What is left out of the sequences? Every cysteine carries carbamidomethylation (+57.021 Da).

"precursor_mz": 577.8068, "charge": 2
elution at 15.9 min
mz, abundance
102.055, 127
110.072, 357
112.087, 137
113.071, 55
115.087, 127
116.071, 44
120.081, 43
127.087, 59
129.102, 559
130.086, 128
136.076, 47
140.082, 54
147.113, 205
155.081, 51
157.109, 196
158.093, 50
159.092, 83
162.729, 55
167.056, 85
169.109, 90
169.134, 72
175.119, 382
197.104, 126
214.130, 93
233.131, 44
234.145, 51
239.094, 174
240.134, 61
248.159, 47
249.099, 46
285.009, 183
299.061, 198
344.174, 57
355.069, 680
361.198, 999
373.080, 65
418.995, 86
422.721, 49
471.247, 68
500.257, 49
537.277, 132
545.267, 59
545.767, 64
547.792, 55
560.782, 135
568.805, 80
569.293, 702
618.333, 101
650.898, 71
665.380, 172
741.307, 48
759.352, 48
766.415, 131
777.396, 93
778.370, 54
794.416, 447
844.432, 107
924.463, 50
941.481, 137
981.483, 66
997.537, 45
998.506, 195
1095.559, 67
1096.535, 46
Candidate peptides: {"RGPPEKEWR": 0.99}
PTMs: none
Precursor mass error: -0.2 ppm
Matched intensity: 52%
Backbone bonds with an ion: 7 of 8
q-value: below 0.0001
Source protein: Eukaryotic translation initiation factor 3 subunit A (EIF3A, Q14152)
Observed mass: 1153.599 Da
Residues whose order the peaks leave open: P4-E5
Labelled peaks: 102.055 [E immonium], 112.087 [R-17 immonium], 127.087 [int GP-28], 155.081 [int GP], 157.109 [y1-18], 158.093 [y1-17], 159.092 [W immonium], 175.119 [y1], 197.104 [b2-17], 214.130 [b2], 344.174 [y2-17], 361.198 [y2], 422.721 [y6^2], 471.247 [y7^2], 537.277 [b5], 568.805 [p-18^2], 569.293 [p-17^2], 618.333 [y4], 665.380 [b6], 777.396 [b7-17], 794.416 [b7], 844.432 [y6], 924.463 [y7-17], 941.481 [y7], 981.483 [y8-17], 998.506 [y8]

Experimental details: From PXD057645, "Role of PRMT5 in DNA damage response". Organism of origin: Homo sapiens. Conditions of this sample: treatment: untreated. The protease here was trypsin. Tandem mass spectra were obtained on Orbitrap Exploris 240 by means of HCD fragmentation.